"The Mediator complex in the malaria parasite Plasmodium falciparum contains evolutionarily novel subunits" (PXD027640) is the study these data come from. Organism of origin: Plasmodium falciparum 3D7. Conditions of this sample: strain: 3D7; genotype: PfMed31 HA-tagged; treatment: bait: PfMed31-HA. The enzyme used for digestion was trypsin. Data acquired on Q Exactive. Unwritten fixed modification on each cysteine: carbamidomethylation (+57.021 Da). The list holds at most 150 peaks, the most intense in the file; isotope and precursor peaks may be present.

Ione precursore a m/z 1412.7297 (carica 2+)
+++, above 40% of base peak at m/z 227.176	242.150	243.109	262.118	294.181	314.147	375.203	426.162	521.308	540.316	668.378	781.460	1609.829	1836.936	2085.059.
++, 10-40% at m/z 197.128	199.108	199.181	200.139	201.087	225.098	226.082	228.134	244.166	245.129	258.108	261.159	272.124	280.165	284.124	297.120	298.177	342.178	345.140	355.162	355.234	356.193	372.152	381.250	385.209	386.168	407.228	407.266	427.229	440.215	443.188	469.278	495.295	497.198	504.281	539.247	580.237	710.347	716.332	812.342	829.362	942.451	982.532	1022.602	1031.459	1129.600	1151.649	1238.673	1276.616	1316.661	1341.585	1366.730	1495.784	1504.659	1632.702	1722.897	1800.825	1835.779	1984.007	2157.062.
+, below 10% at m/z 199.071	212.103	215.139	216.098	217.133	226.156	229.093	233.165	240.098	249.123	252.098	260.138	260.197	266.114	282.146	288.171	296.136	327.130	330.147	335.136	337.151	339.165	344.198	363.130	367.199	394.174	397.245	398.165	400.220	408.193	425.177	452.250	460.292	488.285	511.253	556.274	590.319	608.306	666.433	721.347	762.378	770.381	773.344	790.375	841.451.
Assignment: IIQNAEATFNINEQSEQIIFNIFK
ID confidence: 0.99
Calculated monoisotopic mass: 2823.4443 Da
Mass error: +0.2 ppm
Intensity explained: 47%
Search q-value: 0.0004
Residues whose order the peaks leave open: E6-A7, Q17-I18, F23-K24
Annotation:
199.181 → a2
227.176 → b2
272.124 → int. AEA
294.181 → y2
314.147 → int. QNA
327.130 → int. EQS-H2O
342.178 → int. NIN
345.140 → int. EQS
355.234 → b3
356.193 → int. IQN
372.152 → int. NEQ
375.203 → int. FNI
386.168 → int. NAEA
407.266 → y3
427.229 → int. IQNA
443.188 → int. QNAE
452.250 → b4-NH3
469.278 → b4
488.285 → int. IIFN
504.281 → y4-NH3
521.308 → y4
540.316 → b5
668.378 → y5
781.460 → y6
841.451 → b8
1022.602 → y8
1151.649 → y9
1238.673 → y10
1366.730 → y11
1495.784 → y12
1609.829 → y13
1722.897 → y14
1836.936 → y15
1984.007 → y16
2085.059 → y17
2157.062 → b19
Probable second peptide in the scan: YMLNNIENAMQYFYTCPFYTSR, 2+, precursor 1413.62. Ions: b3 408.193, y6 770.381, y8 1031.459, y10 1341.585, y11 1504.659